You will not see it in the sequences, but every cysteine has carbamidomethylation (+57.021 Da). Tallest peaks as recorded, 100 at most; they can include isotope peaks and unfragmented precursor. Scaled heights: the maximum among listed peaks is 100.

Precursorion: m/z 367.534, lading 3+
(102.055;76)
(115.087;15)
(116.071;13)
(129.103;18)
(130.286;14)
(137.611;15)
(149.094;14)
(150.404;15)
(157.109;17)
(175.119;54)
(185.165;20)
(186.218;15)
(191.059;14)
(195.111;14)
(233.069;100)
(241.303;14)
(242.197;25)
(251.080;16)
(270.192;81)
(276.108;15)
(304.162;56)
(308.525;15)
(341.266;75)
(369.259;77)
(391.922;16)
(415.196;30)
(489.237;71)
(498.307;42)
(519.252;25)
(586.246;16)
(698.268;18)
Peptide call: RIVENGQER
Probability correct: 90%
Formula: C44H77N17O16
Bond coverage: 6 of 8
Measured neutral mass: 1099.580 Da
Fragment ions:
- 102.055: E immonium
- 157.109: y1-H2O
- 175.119: y1
- 242.197: a2
- 270.192: b2
- 304.162: y2
- 341.266: a3
- 369.259: b3
- 415.196: y3-NH3
- 489.237: y4
- 498.307: b4

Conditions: The material is from Homo sapiens. Conditions of this sample: material: cultured cells; method: SILAC triplex (light, medium, heavy), Q Exactive HCD DDA; mixed cell types: embryonic stem cells, embryonic stem cell-derived MSC, bone marrow-derived MSC; extract: chromatin-bound protein fraction; fraction: 6. enzyme=trypsin. Peptide fragmentation: HCD.